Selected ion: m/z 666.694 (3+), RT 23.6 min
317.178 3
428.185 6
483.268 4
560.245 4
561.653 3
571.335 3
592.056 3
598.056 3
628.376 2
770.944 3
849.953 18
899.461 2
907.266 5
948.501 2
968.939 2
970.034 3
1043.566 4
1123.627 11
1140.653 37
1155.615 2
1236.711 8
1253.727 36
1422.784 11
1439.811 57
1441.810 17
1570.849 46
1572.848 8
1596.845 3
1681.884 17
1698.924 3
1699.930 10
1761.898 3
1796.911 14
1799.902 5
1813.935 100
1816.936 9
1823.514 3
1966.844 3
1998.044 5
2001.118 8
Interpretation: AIDQMWLPVVRTWRLN
Assignment confidence: 0.90
PTMs: none
Chemical formula: C92H144N26O22S
Calculated mass: 1997.0669 Da
Bonds covered: 7 of 15
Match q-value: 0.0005
Taxon: Mus musculus
Observed mass: 1997.060 Da
Order not fixed by the main ion series: A1-I2, P8-W13, R14-N16
Fragment assignments: 1140.653 -> y9, 1253.727 -> y10, 1439.811 -> y11, 1570.849 -> y12, 1698.924 -> y13, 849.953 -> y13^2, 1813.935 -> y14, 1596.845 -> b13, 1123.627 -> y9-NH3, 1236.711 -> y10-NH3, 1422.784 -> y11-NH3, 1681.884 -> y13-NH3, 1796.911 -> y14-NH3, 1998.044 -> parent

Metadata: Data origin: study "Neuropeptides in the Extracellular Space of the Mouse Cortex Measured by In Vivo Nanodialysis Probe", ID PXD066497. Species of origin: Mus musculus. The experiment did not involve protease digestion of the sample. The measurements were made on timsTOF Pro.